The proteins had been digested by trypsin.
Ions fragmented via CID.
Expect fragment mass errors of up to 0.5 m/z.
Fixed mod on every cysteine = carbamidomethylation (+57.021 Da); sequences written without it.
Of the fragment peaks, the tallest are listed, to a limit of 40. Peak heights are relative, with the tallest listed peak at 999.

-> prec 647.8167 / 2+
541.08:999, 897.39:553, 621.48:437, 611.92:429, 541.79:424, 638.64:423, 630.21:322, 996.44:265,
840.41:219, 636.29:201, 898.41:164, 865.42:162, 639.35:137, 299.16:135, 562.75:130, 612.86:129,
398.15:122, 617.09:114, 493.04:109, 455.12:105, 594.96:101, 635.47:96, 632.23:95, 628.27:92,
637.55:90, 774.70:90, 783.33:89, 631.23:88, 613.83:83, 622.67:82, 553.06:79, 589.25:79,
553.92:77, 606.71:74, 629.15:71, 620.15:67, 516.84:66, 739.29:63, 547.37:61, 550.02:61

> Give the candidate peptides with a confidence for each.
GLQVGGFSEDASK
Estimated probability: 0.99

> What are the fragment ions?
b3 = 299.16, b4 = 398.15, b5 = 455.12, y11^2 = 562.75, y6 = 636.29, prec-H2O^2 = 638.64, y7 = 783.33, y8 = 840.41, y9 = 897.39, y9 iso1 = 898.41, y10 = 996.44

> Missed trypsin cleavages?
Missed cleavages: none.

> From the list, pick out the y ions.
y6, y7, y8, y9, y10 and y11.

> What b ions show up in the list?
b3, b4 and b5.

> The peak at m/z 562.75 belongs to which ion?
mz=562.75; ion=y11^2; description=the last 11 residues (QVGGFSEDASK), charge 2+